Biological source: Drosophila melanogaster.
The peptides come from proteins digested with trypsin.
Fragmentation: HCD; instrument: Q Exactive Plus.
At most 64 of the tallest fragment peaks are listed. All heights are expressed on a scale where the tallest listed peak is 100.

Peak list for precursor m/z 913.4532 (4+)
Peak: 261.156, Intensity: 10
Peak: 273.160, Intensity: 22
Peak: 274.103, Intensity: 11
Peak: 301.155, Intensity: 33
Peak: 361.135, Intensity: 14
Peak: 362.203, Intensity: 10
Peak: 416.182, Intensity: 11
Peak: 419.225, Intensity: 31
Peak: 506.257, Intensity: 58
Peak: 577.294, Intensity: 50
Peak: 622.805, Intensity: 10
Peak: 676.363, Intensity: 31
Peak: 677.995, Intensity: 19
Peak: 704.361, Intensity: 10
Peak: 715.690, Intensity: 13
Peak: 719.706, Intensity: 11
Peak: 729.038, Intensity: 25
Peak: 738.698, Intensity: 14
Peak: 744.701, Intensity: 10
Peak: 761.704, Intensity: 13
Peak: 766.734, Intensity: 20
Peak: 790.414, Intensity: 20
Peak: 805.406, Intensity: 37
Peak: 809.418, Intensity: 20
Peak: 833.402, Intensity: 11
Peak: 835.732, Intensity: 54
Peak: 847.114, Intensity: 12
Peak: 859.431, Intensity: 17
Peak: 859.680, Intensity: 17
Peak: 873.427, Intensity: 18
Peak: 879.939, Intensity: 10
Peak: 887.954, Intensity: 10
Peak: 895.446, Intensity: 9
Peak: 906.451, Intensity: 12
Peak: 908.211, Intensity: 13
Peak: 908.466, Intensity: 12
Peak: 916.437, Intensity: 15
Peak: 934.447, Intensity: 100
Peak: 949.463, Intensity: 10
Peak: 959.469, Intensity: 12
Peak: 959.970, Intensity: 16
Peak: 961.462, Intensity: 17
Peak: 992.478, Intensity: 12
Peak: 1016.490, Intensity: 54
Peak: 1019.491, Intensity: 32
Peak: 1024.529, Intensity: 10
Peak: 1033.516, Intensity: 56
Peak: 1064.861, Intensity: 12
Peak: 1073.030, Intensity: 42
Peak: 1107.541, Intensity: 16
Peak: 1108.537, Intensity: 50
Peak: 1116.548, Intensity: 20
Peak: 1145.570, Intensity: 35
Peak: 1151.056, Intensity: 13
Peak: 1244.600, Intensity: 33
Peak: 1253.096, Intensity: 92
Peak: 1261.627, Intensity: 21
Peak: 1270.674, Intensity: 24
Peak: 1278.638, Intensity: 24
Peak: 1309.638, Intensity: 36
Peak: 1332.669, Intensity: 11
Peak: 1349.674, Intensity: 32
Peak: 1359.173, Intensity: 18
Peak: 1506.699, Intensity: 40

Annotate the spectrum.
261.156 [y2] | 362.203 [y3] | 419.225 [y4] | 506.257 [y5] | 577.294 [y6] | 676.363 [y7] | 805.406 [y8] | 934.447 [y9] | 1033.516 [y10] | 1261.627 [y12] | 833.402 [b6] | 1332.669 [b11] | 859.431 [b14 2+] | 959.469 [b16 2+] | 1016.490 [b17 2+] | 677.995 [b17 3+] | 1073.030 [b18 2+] | 715.690 [b18 3+] | 1116.548 [b19 2+] | 744.701 [b19 3+] | 1253.096 [b22 2+] | 835.732 [b22 3+] | 1309.638 [b23 2+] | 873.427 [b23 3+] | 1359.173 [b24 2+] | 906.451 [b24 3+] | 949.463 [b25 3+] | 992.478 [b26 3+] | 916.437 [y9-H2O] | 1244.600 [y12-NH3] | 622.805 [y12-NH3 2+] | 1107.541 [b19-H2O 2+] | 1151.056 [b20-H2O 2+] | 274.103 [SAD internal] | 361.135 [SSAD internal] | 959.970 [b16 2+ iso1]

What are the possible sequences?
TLHC[+125.0477]RPIASLDHFTAENLSSADLVEEVASGTNK (confidence 0.99)

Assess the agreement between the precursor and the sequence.
Error in ppm: +4.2 (calculated m/z 913.4493).